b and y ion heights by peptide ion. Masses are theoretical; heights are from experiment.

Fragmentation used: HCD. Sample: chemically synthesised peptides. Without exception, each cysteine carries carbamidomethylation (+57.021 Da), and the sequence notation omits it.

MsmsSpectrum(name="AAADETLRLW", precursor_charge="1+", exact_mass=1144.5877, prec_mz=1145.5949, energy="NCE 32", peak_mz=[318.181, 458.188, 474.282, 559.236, 587.366, 672.320, 688.414, 817.457, 828.421, 932.484, 941.505], rel=[60, 60, 110, 140, 50, 60, 180, 999, 440, 50, 150], annotation=["y(2)", "b(5)", "y(3)", "b(6)", "y(4)", "b(7)", "y(5)", "y(6)", "b(8)", "y(7)", "b(9)"])

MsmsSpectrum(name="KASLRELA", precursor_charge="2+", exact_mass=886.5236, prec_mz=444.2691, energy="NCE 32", peak_mz=[200.139, 343.203, 399.745, 488.283, 601.367, 685.399, 688.399, 759.436], rel=[30, 20, 20, 30, 50, 10, 629, 999], annotation=["b(2)", "b(6)++", "b(7)++", "y(4)", "y(5)", "b(6)", "y(6)", "y(7)"])

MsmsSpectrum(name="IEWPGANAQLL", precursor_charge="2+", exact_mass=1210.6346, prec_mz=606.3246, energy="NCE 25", peak_mz=[132.102, 243.134, 245.186, 429.213, 526.266, 558.325, 654.325, 768.367, 783.436, 839.405, 967.463, 1080.547], rel=[490, 430, 799, 460, 180, 100, 180, 170, 989, 300, 999, 270], annotation=["y(1)", "b(2)", "y(2)", "b(3)", "b(4)", "y(5)", "b(6)", "b(7)", "y(8)", "b(8)", "b(9)", "b(10)"])

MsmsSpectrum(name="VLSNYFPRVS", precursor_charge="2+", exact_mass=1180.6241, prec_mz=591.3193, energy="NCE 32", peak_mz=[213.160, 300.192, 458.272, 605.341, 768.404, 882.447, 969.479, 1082.563], rel=[170, 30, 30, 460, 150, 180, 999, 110], annotation=["b(2)", "b(3)", "y(4)", "y(5)", "y(6)", "y(7)", "y(8)", "y(9)"])

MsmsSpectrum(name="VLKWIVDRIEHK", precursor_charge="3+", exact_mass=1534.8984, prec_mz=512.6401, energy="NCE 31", peak_mz=[147.113, 207.111, 213.160, 284.172, 341.255, 341.703, 448.751, 505.293, 527.334, 598.333, 626.874, 662.380, 682.399, 695.404, 718.922, 896.495, 1009.579, 1195.658, 1252.741], rel=[390, 40, 250, 100, 30, 40, 50, 170, 50, 999, 40, 919, 70, 80, 260, 100, 60, 70, 30], annotation=["y(1)", "y(3)++", "b(2)", "y(2)", "b(3)", "y(5)++", "y(7)++", "y(8)++", "b(4)", "y(9)++", "b(10)++", "y(10)++", "y(5)", "b(11)++", "y(11)++", "y(7)", "y(8)", "y(9)", "b(10)"])